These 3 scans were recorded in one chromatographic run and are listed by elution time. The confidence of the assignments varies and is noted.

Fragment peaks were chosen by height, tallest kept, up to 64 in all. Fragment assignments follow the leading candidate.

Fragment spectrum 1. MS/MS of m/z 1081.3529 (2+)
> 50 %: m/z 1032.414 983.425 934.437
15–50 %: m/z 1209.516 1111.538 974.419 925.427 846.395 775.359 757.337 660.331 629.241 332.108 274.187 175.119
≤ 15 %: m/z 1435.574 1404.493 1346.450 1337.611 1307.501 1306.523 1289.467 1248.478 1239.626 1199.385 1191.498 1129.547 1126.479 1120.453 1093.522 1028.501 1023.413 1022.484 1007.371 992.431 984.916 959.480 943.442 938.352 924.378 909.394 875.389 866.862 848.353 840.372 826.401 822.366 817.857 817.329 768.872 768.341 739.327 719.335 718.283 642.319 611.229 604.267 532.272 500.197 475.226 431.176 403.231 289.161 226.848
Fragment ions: -
Suggested sequence: unassigned
Precursor neutral mass: 2160.691 Da

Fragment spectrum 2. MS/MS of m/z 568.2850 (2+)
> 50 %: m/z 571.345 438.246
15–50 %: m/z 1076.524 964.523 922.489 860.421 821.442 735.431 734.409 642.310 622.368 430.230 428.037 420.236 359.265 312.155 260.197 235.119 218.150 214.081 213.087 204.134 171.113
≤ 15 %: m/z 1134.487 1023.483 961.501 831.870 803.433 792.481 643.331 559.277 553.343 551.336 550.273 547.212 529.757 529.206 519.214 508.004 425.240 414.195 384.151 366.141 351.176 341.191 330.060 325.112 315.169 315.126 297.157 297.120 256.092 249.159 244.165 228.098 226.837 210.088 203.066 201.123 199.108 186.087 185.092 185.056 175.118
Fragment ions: -
Suggested sequence: none found
Precursor neutral mass: 1134.555 Da

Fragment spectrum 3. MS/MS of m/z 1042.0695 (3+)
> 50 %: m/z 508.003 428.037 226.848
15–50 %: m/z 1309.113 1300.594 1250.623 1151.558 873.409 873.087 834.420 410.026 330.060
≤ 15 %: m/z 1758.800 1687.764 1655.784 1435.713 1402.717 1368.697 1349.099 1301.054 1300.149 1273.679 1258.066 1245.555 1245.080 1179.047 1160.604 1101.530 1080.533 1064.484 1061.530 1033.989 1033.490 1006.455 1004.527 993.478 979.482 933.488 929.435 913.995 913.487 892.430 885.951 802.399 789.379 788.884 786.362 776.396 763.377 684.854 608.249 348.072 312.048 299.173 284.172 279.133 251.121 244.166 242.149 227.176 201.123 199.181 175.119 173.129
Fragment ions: -
Suggested sequence: none found
Precursor neutral mass: 3123.187 Da

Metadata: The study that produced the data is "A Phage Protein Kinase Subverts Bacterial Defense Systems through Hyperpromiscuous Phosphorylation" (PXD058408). Taxonomy: Escherichia coli. Recorded for this sample: material: cells. Proteins were proteolysed with trypsin. How were the ions fragmented? By HCD.